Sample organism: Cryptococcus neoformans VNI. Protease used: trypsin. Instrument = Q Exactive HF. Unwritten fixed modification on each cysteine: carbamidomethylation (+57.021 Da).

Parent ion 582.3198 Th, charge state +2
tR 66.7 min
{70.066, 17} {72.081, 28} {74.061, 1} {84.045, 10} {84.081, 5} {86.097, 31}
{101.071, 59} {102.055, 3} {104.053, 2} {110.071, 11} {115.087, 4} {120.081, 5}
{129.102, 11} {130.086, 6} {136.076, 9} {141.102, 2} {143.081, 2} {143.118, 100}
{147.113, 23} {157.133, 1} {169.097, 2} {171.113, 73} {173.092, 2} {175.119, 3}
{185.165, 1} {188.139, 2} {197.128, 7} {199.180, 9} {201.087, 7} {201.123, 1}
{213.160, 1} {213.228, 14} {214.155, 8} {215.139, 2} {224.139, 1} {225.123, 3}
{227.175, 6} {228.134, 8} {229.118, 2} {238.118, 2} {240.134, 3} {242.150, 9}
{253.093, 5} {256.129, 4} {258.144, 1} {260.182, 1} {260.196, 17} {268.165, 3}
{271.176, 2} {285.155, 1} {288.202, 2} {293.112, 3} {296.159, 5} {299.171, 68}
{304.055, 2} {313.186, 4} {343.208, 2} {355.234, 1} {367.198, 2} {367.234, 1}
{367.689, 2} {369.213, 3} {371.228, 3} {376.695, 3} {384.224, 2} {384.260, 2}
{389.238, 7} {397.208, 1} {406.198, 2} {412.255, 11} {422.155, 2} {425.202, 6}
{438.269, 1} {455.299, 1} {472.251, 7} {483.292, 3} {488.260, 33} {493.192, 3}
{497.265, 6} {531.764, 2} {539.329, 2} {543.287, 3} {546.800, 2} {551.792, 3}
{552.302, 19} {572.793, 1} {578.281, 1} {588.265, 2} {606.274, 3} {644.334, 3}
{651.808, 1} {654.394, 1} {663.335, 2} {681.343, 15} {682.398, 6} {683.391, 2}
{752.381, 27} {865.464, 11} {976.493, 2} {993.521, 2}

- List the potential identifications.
  AVQLAEYEIK
Assignment confidence: 0.99

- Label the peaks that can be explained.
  {"V immonium": 72.081, "E-H2O immonium": 84.045, "K-NH3 immonium": 84.081, "L/I immonium": 86.097, "Q immonium": 101.071, "E immonium": 102.055, "y1-H2O+": 129.102, "y1-NH3+": 130.086, "Y immonium": 136.076, "a2+": 143.118, "y1+": 147.113, "b2+": 171.113, "internal AE-CO": 173.092, "internal AE": 201.087, "internal QL-CO": 214.155, "internal VQ": 228.134, "internal QL": 242.150, "y2+": 260.196, "a3+": 271.176, "internal EY": 293.112, "b3+": 299.171, "internal QLA": 313.186, "y6-H2O++": 367.689, "y3-H2O+": 371.228, "y6++": 376.695, "a4+": 384.260, "y3+": 389.238, "internal YEI": 406.198, "b4+": 412.255, "internal EYE": 422.155, "a5+": 455.299, "b5+": 483.292, "y8-H2O++": 488.260, "internal AEYE": 493.192, "y8++": 497.265, "y9++": 546.800, "y4+": 552.302, "y5-H2O+": 663.335, "y5+": 681.343, "y6+": 752.381, "y7+": 865.464, "y8-NH3+": 976.493, "y8+": 993.521}

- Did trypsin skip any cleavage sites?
  Missed cleavages: none.

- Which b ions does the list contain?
  b2, b3, b4 and b5.